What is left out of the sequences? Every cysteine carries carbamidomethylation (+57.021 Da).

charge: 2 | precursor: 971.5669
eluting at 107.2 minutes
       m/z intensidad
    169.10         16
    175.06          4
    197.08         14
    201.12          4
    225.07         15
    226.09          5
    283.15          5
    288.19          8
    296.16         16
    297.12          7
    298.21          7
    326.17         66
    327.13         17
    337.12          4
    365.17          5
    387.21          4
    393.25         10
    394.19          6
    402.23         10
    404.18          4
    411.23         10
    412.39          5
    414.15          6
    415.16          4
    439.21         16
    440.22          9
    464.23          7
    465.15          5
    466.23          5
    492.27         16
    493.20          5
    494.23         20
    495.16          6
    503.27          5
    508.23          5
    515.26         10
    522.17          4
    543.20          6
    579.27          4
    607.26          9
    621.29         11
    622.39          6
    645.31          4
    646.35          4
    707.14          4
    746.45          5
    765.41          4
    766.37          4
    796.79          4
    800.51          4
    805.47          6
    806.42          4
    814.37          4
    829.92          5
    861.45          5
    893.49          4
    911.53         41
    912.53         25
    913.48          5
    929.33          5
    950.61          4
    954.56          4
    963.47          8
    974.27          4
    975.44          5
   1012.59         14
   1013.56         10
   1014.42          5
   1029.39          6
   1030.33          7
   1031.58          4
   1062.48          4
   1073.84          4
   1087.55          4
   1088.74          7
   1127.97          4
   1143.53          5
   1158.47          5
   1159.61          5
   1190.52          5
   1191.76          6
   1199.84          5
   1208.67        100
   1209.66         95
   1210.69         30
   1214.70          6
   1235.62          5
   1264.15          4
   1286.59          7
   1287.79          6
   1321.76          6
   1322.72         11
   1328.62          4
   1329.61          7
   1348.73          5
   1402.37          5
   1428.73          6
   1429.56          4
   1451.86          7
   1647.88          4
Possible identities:
1. [Formyl]-VPAPVEIPVTPPTLVSGLK - strong, 90%
Mods: formylation on the N-terminus; Error: +0.3 ppm; Backbone bonds with an ion: 10 of 18; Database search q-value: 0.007; Source protein: Titin (TTN, Q8WZ42); Protein's organism: Homo sapiens; Neutral mass: 1941.119 Da
Matched peaks:
a2	197.08
b2	225.07
b3	296.16
a4	365.17
y4-NH3	387.21
b4	393.25
y4	404.18
a5	464.23
b5	492.27
b5 13C	493.20
y5	503.27
b6	621.29
b6 13C	622.39
y9-H2O	893.49
y9	911.53
y10	1012.59
b10	1031.58
y12-NH3	1191.76
y12	1208.67
y12 13C	1209.66
y13	1321.76

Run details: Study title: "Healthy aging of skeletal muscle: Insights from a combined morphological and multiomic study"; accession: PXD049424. Species: Homo sapiens. Conditions of this sample: material: skeletal muscle biopsy; clinical group: healthy (no neuromuscular disorder); extract: whole tissue protein lysate, tryptic digest. The proteins had been digested by trypsin. Which instrument and fragmentation? Orbitrap Fusion Lumos and HCD. Fragment masses are of low resolution, good to about 0.5 m/z.